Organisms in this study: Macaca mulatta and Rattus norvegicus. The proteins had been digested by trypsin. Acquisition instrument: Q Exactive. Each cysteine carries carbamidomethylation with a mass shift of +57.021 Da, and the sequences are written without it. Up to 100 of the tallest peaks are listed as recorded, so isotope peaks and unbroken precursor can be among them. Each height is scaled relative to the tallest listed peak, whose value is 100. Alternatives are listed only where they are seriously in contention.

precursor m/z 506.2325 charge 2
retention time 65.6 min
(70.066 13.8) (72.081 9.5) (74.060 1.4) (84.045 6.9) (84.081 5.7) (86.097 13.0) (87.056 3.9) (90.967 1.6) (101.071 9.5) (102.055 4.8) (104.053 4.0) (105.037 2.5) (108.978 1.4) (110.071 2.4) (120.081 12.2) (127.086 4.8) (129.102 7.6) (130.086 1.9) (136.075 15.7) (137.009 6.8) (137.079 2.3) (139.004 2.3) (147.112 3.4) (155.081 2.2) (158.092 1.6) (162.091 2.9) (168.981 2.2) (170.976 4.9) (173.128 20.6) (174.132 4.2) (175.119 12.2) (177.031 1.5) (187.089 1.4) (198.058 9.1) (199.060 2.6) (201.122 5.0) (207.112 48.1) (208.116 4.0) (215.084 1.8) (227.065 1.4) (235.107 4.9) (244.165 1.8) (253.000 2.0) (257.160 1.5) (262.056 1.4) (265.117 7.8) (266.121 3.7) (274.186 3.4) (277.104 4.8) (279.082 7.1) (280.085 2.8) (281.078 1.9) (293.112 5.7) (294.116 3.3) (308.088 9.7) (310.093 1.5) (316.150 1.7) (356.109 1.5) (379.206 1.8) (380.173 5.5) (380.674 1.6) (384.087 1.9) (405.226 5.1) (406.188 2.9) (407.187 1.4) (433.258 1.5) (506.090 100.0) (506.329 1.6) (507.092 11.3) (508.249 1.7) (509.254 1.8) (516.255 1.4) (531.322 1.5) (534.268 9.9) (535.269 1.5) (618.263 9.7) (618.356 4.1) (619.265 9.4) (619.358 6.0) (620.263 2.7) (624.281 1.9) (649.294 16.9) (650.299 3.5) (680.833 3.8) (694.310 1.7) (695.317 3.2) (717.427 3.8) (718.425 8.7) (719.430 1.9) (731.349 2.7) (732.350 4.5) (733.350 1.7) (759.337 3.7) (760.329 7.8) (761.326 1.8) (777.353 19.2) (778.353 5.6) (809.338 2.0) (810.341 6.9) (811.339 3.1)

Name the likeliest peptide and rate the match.
SFQDEMVR (prob. 99%)

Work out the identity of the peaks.
y1 +R = 175.119; y2 +V = 274.186; y3 +M = 405.226; y4 +E = 534.268; y5 +D = 649.294; y6 +Q = 777.353; b2 +SF = 235.107; y1-NH3 = 158.092; y2-NH3 = 257.160; y4-H2O = 516.255; y5-H2O^2 = 316.150; y6-H2O = 759.337; y6-NH3 = 760.329; y6-H2O^2 = 380.173; a2 = 207.112; immonium V = 72.081; immonium E-H2O = 84.045; immonium Q = 101.071; immonium E = 102.055; immonium M = 104.053; immonium F = 120.081; a2 iso1 = 208.116; y6-H2O^2 iso1 = 380.674; y4 iso1 = 535.269; y5 iso1 = 650.299; y6-NH3 iso1 = 761.326; y6 iso1 = 778.353
Probable co-eluting peptide: SLDADEFGR/2 at m/z 505.23, with b2 = 201.122; y3 = 379.206; y4 = 508.249; y6 = 694.310; y7 = 809.338